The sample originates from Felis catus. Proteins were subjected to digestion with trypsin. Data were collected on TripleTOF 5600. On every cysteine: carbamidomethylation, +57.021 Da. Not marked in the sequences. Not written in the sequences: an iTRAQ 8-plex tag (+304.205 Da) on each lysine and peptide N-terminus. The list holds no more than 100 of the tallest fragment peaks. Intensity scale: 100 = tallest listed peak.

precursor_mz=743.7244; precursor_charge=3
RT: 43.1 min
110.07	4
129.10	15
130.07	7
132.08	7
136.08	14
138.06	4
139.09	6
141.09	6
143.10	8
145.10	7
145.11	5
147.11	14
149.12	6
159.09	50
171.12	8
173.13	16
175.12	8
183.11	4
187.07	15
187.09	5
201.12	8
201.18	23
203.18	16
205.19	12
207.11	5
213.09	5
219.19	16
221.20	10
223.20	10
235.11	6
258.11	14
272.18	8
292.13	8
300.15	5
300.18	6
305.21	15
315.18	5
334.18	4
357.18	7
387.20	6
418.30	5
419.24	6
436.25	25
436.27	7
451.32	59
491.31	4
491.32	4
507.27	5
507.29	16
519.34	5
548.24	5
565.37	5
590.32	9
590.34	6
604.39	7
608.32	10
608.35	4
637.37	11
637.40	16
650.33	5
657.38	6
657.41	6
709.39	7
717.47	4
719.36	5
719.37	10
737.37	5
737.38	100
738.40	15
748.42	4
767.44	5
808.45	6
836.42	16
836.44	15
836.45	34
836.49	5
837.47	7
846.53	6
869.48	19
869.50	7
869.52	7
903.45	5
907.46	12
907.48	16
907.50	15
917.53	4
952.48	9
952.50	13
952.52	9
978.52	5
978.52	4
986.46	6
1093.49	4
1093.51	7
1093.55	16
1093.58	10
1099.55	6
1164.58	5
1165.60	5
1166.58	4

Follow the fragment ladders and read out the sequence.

Since the precursor at m/z 743.7244 has charge 3+, its neutral mass is 2228.151 Da.

For the y series, read from the C-terminus and start from water plus a proton (19.018):
y1 451.32: +432.30 = K(+304.21)
y2 637.40: +186.08 = W
y? 952.50: +315.10 = a gap of unknown composition
Taking the last y ion from MH+ leaves 1276.66 = a gap of unknown composition

b series, N-terminal end first, starting from the mass of a proton (1.007):
b1 436.25: +435.24 = M with the terminal +304.21
b2 507.29: +71.04 = A
b4 737.38: +230.09 = maybe E + T, or M + V; order not shown
b5 836.45: +99.07 = V
b6 907.48: +71.03 = A
b7 978.52: +71.04 = A
b8 1093.55: +115.03 = D
b9 1164.58: +71.03 = A

Given the precursor mass, the b ion at 1164.58 and the y ion at 952.50 break bonds that are 113.09 apart: L/I

These singly charged ions give only part of the sequence: MA<230.09>VAADAL<315.10>WK. I and L are not distinguished.

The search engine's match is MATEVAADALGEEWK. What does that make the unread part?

230.09 Da is TE, whose residues add up to 230.090.
315.10 Da is GEE, whose residues add up to 315.107.
Total: 2228.161 Da calculated, 2228.151 Da from the precursor.

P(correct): 99%
Fragment assignments: 737.38 -> b4, 451.32 -> y1, 159.09 -> W immonium, 836.45 -> b5, 436.25 -> b1, 507.29 -> b2, 637.40 -> y2, 907.48 -> b6, 1093.55 -> b8, 305.21 -> cleaved tag, 738.40 -> y11-NH3(2+), 258.11 -> int AAD, 952.50 -> y5, 719.37 -> b4-H2O, 590.32 -> b3-H2O, 709.39 -> a4, 808.45 -> a5, 1164.58 -> b9, 300.15 -> int EVA, 978.52 -> b7, 748.42 -> y3-H2O